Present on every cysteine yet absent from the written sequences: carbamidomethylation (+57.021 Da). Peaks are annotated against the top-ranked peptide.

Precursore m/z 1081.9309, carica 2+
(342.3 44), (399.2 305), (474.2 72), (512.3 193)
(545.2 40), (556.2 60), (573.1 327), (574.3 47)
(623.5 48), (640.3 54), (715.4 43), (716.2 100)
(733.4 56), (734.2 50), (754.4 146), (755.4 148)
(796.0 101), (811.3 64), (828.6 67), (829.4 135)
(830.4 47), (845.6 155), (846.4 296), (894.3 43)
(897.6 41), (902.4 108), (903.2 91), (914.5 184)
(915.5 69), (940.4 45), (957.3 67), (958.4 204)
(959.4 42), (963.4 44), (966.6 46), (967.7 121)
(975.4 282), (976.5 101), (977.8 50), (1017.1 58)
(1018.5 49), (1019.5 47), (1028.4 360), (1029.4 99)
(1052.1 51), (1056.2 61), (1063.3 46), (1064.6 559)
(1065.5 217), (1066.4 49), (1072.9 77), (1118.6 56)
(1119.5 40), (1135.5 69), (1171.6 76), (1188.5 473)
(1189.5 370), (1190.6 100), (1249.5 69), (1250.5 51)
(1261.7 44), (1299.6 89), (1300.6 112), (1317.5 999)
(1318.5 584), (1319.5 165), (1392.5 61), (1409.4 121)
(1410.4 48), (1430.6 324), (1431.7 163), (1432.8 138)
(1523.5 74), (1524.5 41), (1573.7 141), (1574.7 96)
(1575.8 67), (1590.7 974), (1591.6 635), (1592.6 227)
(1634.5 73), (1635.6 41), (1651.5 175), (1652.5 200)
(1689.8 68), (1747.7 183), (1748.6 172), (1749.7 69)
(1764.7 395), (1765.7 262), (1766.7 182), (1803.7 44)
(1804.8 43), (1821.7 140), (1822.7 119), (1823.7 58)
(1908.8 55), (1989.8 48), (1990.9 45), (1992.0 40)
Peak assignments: 399.2 [y4]; 512.3 [y5 +I]; 640.3 [y6 +Q]; 754.4 [y7 +N]; 914.5 [y8 +C]; 1028.4 [y9 +N]; 1188.5 [y10 +C]; 1317.5 [y11 +E]; 1430.6 [y12 +I]; 1590.7 [y13 +C]; 796.0 [y13++]; 1689.8 [y14 +V]; 845.6 [y14++]; 902.4 [y15++ +N]; 474.2 [b4]; 573.1 [b5 +V]; 846.4 [b7 +CI]; 975.4 [b8 +E]; 1135.5 [b9 +C]; 1249.5 [b10 +N]; 1409.4 [b11 +C]; 1523.5 [b12 +N]; 1651.5 [b13 +Q]; 1764.7 [b14 +I]; 1821.7 [b15 +G]; 1908.8 [b16 +S]; 1171.6 [y10-NH3]; 1299.6 [y11-H2O]; 1300.6 [y11-NH3]; 1573.7 [y13-NH3]; 556.2 [b5-NH3]; 716.2 [b6-NH3]; 829.4 [b7-NH3]; 957.3 [b8-H2O]; 958.4 [b8-NH3]; 1392.5 [b11-NH3]; 1634.5 [b13-NH3]; 1747.7 [b14-NH3]; 1989.8 [b17-H2O]; 545.2 [a5]; 1072.9 [precursor-H2O++]; 574.3 [b5 M+1]; 830.4 [b7-NH3 M+1]; 915.5 [y8 M+1]; 959.4 [b8-NH3 M+1]; 976.5 [b8 M+1]; 1029.4 [y9 M+1]; 1189.5 [y10 M+1]; 1250.5 [b10 M+1]; 1318.5 [y11 M+1]; 1410.4 [b11 M+1]; 1431.7 [y12 M+1]; 1524.5 [b12 M+1]; 1574.7 [y13-NH3 M+1]; 1591.6 [y13 M+1]; 1635.6 [b13-NH3 M+1]; 1652.5 [b13 M+1]; 1748.6 [b14-NH3 M+1]; 1765.7 [b14 M+1]; 1822.7 [b15 M+1]
Best hit: DDENVCIECNCNQIGSVH, almost certain
PTMs: only the fixed ones
Share of listed intensity explained: 76%
Bond coverage: 14 of 17
Organism: Homo sapiens
Termini: one end was not made by the enzyme

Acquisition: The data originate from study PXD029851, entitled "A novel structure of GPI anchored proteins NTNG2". The sample is from Homo sapiens. Recorded for this sample: strain: Expi293F; material: purified protein from PI-PLC-released cell supernatant; genotype: transient expression of HA-NTNG2; extract: HA affinity purification, in-gel chymotrypsin digest. Enzyme: chymotrypsin. MS instrument: LTQ Orbitrap Velos. Fragment masses are of low resolution, good to about 0.5 m/z.